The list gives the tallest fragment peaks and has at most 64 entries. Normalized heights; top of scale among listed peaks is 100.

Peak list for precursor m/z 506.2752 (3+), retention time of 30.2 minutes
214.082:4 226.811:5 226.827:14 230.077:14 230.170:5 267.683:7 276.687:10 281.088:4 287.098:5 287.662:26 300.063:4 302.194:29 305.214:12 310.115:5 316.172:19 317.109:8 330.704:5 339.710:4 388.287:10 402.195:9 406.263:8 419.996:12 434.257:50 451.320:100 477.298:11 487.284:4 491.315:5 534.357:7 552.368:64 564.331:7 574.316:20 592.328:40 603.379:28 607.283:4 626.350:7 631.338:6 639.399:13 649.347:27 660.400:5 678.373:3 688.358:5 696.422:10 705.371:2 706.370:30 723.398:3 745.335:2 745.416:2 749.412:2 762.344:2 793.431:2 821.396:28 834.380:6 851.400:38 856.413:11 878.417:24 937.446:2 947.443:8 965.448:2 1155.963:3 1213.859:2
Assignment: [+304.2071]-EASGGDGSTK[+304.2071] [99%]
Calculated mass: 1515.8026 Da
Precursor error: +0.8 ppm
Matched intensity: 66%
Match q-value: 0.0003
From protein: Outer membrane protein beta-barrel domain-containing protein (Bd3019, Q6MIX6)
Explained peaks: 230.077: internal-GGD; 267.683: y2-H2O^2; 276.687: y2^2; 287.098: internal-GGDG; 305.214: cleaved tag; 317.109: internal-SGGD; 339.710: y4-H2O^2; 406.263: a1; 434.257: b1; 451.320: y1; 477.298: a2; 487.284: b2-H2O; 534.357: y2-H2O; 552.368: y2; 564.331: a3; 574.316: b3-H2O; 592.328: b3; 631.338: b4-H2O; 639.399: y3; 649.347: b4; 678.373: a5; 688.358: b5-H2O; 696.422: y4; 706.370: b5; 793.431: y5-H2O; 821.396: b6; 878.417: b7; 947.443: b8-H2O; 965.448: b8

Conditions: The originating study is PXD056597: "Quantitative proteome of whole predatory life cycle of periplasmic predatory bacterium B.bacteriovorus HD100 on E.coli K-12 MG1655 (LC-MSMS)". Organism: Bdellovibrio bacteriovorus HD100. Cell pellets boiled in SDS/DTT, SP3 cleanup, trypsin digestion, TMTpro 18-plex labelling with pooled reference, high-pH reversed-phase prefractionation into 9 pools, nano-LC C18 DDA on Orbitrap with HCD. For digestion, trypsin was used. MS used: Orbitrap Fusion Lumos.